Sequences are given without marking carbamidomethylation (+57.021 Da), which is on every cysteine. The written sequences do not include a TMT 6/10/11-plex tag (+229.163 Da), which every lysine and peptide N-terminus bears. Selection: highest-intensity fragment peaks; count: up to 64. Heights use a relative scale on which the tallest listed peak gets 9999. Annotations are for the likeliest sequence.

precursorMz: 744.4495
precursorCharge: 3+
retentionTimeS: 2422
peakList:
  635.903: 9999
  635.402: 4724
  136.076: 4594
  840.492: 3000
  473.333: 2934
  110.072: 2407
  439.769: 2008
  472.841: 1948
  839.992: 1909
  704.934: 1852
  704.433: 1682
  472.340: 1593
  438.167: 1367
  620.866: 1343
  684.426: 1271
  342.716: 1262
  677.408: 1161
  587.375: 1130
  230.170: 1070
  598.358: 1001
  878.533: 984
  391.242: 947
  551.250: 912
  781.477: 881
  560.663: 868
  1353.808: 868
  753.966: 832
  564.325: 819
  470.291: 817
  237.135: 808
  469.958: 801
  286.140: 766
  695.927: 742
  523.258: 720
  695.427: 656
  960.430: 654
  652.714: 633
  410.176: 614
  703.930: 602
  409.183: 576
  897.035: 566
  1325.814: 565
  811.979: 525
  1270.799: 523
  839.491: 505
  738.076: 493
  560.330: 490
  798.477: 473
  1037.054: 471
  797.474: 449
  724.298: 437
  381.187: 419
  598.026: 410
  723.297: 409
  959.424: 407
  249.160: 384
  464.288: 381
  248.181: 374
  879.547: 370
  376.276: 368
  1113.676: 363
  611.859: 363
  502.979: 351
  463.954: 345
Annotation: [(376.28, "y1 +K"), (587.38, "y4 +PGG"), (684.43, "y5 +P"), (342.72, "y5²⁺"), (781.48, "y6 +P"), (391.24, "y6²⁺"), (878.53, "y7 +P"), (439.77, "y7²⁺"), (564.33, "b10²⁺"), (620.87, "b11²⁺ +L"), (1353.81, "b12 +L"), (677.41, "b12²⁺"), (470.29, "b2-NH3"), (611.86, "b11-H2O²⁺"), (1325.81, "a12"), (230.17, "intact tag")]
Suggested sequence: TRPASAGGLSLLPPPPGGK (probable)
Calculated monoisotopic mass: 2230.3203 Da
Share of listed intensity explained: 21%
Backbone bonds with an ion: 7 of 18
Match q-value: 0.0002

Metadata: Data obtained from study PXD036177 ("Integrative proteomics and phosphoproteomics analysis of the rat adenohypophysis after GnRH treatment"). Sample: Rattus norvegicus. Recorded for this sample: material: adenohypophysis; multiplexed conditions: negative control and GnRH (gonadorelin) treated. Cleaved with trypsin. The spectra come from Q Exactive HF, and fragmentation was by HCD.